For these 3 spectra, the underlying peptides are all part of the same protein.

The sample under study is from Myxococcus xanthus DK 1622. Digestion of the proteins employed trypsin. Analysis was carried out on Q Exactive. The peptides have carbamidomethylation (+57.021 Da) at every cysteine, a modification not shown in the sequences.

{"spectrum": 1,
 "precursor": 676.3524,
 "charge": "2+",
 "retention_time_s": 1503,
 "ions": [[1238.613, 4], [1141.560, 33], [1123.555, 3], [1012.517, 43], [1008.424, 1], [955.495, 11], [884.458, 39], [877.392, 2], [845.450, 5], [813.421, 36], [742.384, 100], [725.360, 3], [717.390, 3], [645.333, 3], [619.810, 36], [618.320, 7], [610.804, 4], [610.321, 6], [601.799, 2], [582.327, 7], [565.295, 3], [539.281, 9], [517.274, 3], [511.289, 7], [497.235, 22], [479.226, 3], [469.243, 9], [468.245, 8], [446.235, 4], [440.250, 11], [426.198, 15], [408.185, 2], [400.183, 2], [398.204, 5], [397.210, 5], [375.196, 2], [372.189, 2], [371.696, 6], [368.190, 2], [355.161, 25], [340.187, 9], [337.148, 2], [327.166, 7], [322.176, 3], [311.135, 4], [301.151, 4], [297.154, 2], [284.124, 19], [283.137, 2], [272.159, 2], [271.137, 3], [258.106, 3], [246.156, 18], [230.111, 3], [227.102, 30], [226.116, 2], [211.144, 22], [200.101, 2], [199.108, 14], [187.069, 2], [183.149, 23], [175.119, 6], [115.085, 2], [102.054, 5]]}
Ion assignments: 102.054 [imm(E)], 175.119 [y1+], 183.149 [a2+], 199.108 [internal-PE-CO], 200.101 [internal-QA], 211.144 [b2+], 227.102 [internal-PE], 246.156 [y2+], 258.106 [internal-EGA], 284.124 [internal-PEG], 297.154 [internal-APQ], 322.176 [b3-H2O+], 340.187 [b3+], 355.161 [internal-PEGA], 368.190 [internal-AAPQ], 371.696 [y7++], 375.196 [y3+], 397.210 [b4+], 398.204 [y8-H2O++], 400.183 [internal-QAAE], 426.198 [internal-PEGAA], 440.250 [a5+], 446.235 [y4+], 468.245 [b5+], 469.243 [y10-H2O++], 497.235 [internal-PQAAE], 511.289 [a6+], 517.274 [y5+], 539.281 [b6+], 582.327 [a7+], 610.321 [b7+], 610.804 [y13-H2O++], 619.810 [y13++], 645.333 [y6+], 725.360 [y7-NH3+], 742.384 [y7+], 813.421 [y8+], 884.458 [y9+], 955.495 [y10+], 1012.517 [y11+], 1123.555 [y12-H2O+], 1141.560 [y12+], 1238.613 [y13+]
What it could be:
- LPEGAAAPQAAEAR, probability 99%

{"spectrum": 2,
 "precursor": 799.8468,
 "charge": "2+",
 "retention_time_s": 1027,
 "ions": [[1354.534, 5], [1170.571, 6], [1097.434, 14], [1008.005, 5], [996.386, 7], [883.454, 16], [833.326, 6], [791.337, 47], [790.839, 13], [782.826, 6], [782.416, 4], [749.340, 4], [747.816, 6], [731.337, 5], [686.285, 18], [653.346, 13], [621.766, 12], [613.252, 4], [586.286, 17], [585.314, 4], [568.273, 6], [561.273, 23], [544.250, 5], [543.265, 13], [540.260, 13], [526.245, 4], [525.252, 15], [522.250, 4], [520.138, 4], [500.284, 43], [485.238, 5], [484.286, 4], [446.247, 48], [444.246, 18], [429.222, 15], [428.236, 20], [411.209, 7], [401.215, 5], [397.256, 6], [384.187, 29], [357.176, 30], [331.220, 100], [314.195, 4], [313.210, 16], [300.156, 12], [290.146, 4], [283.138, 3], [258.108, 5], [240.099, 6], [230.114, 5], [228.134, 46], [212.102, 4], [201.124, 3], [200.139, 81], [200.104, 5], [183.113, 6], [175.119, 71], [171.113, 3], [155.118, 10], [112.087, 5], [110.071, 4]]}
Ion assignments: 112.087 [imm(R-NH3)], 175.119 [y1+], 200.139 [a2+], 212.102 [internal-QT-H2O], 228.134 [b2+], 230.114 [internal-QT], 240.099 [internal-EQ-H2O], 258.108 [internal-EQ], 313.210 [y2-H2O+], 314.195 [y2-NH3+], 331.220 [y2+], 357.176 [b3+], 428.236 [y3-H2O+], 429.222 [y3-NH3+], 446.247 [y3+], 485.238 [b4+], 520.138 [internal-CEN(deam)D], 543.265 [y4-H2O+], 544.250 [y4-NH3+], 561.273 [y4+], 568.273 [b5-H2O+], 586.286 [b5+], 613.252 [y9-NH3++], 621.766 [y9++], 686.285 [y10++], 731.337 [b6-H2O+], 749.340 [b6+], 790.839 [prec-H2O++], 791.337 [prec-NH3++], 833.326 [y6-NH3+], 996.386 [y7-NH3+], 1097.434 [y8-NH3+], 1354.534 [y10-NH3+]
What it could be:
- NIEQTYCEN(deam)DRR, probability 99%

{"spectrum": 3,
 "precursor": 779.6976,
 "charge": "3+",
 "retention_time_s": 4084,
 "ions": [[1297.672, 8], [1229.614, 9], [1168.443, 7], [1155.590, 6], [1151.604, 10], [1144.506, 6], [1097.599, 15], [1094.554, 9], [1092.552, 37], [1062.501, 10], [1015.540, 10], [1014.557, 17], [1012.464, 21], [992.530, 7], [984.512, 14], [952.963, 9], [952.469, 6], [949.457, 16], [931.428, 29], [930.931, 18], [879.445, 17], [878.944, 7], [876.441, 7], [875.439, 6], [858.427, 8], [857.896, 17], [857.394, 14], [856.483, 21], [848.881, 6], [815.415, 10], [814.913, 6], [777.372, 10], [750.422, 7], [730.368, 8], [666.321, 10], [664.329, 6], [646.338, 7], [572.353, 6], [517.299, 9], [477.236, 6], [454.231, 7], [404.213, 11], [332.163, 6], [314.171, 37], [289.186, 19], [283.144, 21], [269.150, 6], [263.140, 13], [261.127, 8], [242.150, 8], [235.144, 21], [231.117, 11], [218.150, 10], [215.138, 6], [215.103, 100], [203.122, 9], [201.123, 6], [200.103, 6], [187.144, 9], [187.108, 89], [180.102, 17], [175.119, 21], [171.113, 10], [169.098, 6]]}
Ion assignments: 187.108 [a2+], 201.123 [y2-NH3+], 215.103 [b2+], 218.150 [y2+], 235.144 [internal-VY-CO], 263.140 [internal-VY], 289.186 [y3+], 314.171 [b3+], 404.213 [y4+], 477.236 [b4+], 517.299 [y5+], 646.338 [y6+], 777.372 [y15++], 848.881 [y16-NH3++], 856.483 [y8+], 857.394 [y16++], 857.896 [y16++ 13C], 930.931 [y17++], 931.428 [y17++ 13C], 1012.464 [y18++], 1014.557 [y10+], 1151.604 [y11+], 1168.443 [b10-H2O+]
What it could be:
- DVVYFCADDTHGTPIELN(deam)AAK, probability 99%

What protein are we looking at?
Methionine--tRNA ligase (metG, Q1D8K2).

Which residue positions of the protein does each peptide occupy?
DVVYFCADDTHGTPIELNAAK (42-62), NIEQTYCENDRR (121-132), LPEGAAAPQAAEAR (551-564).

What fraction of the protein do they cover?
Sequence coverage is 7% (47 of 703 residues).